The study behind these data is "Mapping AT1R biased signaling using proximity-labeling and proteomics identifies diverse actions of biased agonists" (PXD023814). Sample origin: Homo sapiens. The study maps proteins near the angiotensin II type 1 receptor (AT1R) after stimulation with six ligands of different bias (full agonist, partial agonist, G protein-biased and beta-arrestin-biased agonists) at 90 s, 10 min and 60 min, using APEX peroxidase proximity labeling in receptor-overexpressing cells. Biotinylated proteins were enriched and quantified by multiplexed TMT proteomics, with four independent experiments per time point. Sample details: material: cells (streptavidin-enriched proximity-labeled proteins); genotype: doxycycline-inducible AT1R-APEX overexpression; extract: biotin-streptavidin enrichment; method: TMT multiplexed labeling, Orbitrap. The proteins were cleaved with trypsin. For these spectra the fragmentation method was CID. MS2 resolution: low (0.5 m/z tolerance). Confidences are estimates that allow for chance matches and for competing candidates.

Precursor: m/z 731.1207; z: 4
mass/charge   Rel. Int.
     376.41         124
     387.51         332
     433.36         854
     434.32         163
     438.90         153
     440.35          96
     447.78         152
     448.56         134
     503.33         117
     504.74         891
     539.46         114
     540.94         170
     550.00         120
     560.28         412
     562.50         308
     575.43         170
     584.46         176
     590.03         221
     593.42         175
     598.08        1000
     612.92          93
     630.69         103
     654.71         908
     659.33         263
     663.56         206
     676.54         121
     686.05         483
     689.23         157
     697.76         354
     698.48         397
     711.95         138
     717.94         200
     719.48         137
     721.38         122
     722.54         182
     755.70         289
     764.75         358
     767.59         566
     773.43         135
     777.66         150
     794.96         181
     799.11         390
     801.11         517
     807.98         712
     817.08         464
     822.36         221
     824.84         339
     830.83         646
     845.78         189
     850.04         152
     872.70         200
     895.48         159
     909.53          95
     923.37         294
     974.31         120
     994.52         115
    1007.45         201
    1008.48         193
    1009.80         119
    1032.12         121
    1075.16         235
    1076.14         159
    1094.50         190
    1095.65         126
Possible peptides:
  [TMT6plex]-PIGPDDAIDALSSDFTC[Carbamidomethyl]GSPTAAGK[TMT6plex] 0.99
Calculated mass: 2920.4530 Da; Precursor mass error: +0.2 ppm; Explained intensity: 29%; Cleavages seen: 11 of 24; Protein match: Calpastatin (CAST, P20810); Protein's organism: Homo sapiens; Precursor neutral mass: 2920.454 Da
Fragment assignments:
mz,ion
376.41,y1
433.36,y2
504.74,y3
676.54,y5
387.51,y6^2+
764.75,y13^2+
807.98,y14^2+
824.84,b6
799.11,b14^2+
872.70,b15^2+
923.37,b16^2+
755.70,y6-H2O or y13-H2O^2+
434.32,y2 M+1